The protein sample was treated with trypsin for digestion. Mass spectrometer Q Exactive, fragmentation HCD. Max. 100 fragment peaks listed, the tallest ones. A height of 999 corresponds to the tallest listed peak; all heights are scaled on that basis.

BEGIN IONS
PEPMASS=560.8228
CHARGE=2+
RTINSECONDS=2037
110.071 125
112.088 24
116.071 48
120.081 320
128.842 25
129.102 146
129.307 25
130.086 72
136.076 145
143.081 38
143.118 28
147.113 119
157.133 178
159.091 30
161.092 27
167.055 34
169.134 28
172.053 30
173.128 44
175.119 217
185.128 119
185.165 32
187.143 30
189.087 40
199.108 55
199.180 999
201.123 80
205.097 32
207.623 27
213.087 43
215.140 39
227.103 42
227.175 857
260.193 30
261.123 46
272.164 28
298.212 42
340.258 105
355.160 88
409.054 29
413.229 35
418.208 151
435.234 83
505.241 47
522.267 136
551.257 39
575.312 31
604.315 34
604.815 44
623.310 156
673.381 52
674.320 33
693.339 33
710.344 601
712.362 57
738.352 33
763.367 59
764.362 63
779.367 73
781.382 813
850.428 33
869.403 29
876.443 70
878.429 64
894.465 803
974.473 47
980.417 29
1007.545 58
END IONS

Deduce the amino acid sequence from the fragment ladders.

A neutral mass of 1119.631 Da follows from the precursor at m/z 560.8228 with charge 2+.

The y ladder begins at 19.018 (water plus a proton) and is read from the C-terminus:
y1 175.119: +156.101 = R
y3 435.234: +260.115 = maybe L/I + M(+15.99), or P + Y; order not shown
y4 522.267: +87.033 = S
y5 623.310: +101.043 = T
y6 710.344: +87.034 = S
y7 781.382: +71.038 = A
y8 894.465: +113.083 = L/I
y9 1007.545: +113.080 = L/I
Remainder from the last y ion to MH+: 113.09 = L/I

For the b series, read from the N-terminus and start from a proton (1.007):
b2 227.175: +226.168 = perhaps L/I + L/I
b3 340.258: +113.083 = L/I

The steps fix LLLASTS<gap 260.115>R, where a mass stands for residues that they leave open. Leu and Ile weigh the same, so both are written L.

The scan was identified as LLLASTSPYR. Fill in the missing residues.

- PY: calculated 260.116, observed 260.115
Whole peptide: calculated 1119.629 Da, measured 1119.631.

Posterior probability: 0.99
Fragment annotation: immonium R-NH3 112.09 | immonium Y 136.08 | int(LA-CO) 157.13 | int(ST-CO) 161.09 | y1 175.12 | int(LA) 185.13 | int(ST) 189.09 | a2 199.18 | b2 227.18 | int(PY) 261.12 | int(LLA) 298.21 | b3 340.26 | y3-NH3 418.21 | y3 435.23 | y4-NH3 505.24 | y4 522.27 | y5 623.31 | y6 710.34 | y7-H2O 763.37 | y7-NH3 764.36 | y7 781.38 | y8 894.47 | y9 1007.55